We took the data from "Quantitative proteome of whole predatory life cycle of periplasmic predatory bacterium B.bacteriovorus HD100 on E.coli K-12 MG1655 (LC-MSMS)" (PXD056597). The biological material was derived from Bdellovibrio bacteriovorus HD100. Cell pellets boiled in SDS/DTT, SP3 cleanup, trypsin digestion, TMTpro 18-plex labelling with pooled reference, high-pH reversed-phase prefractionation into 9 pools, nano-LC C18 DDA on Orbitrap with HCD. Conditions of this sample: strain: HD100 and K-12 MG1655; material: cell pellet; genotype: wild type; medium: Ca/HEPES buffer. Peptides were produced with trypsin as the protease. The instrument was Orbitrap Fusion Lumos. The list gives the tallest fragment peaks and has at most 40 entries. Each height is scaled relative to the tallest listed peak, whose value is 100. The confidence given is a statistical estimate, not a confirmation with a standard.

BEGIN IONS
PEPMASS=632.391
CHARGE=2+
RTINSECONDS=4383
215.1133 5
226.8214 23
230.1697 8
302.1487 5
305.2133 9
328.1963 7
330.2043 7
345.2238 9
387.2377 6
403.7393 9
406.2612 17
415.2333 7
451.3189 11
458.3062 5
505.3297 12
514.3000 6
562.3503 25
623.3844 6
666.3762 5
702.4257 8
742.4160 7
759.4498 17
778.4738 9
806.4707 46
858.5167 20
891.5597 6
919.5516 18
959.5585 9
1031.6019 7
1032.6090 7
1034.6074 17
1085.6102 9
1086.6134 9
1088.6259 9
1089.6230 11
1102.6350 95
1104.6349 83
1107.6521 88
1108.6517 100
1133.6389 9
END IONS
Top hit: [TMTpro]-TVGPFIIGR
Match probability: 0.90
Other candidates: [TMTpro]-TVGPFILGR, probability 0.05
The sequence fits with Ile and with Leu.
PTMs: a TMTpro tag on the N-terminus | Formula: C53[13C]7H99N13[15N]2O14 | Calculated monoisotopic mass: 1262.7671 Da | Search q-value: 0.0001 | Protein match: Putative phosphatidate cytidiltransferase (Bd2894, Q6MJ89) | Residues: 281-289 | Organism: Bdellovibrio bacteriovorus | Measured neutral mass: 1262.767 Da | Residues whose order the peaks leave open: P4-F5, I7-R9
Assignments, taking the likeliest candidate:
- b_5, 806.4707
- b_3, 562.3503
- y_8, 858.5167
- b_6, 919.5516
- b_1, 406.2612
- y_7, 759.4498
- b_2, 505.3297
- y_3, 345.2238
- tag ion, 305.2133
- a_5, 778.4738
- y_6, 702.4257
- internal GPFI, 415.2333
- y_3-NH3, 328.1963
- y_7-NH3, 742.4160
- a_6, 891.5597
- precursor-H2O^2, 623.3844
- y_2-NH3, 215.1133
- internal GPF, 302.1487
- y_4, 458.3062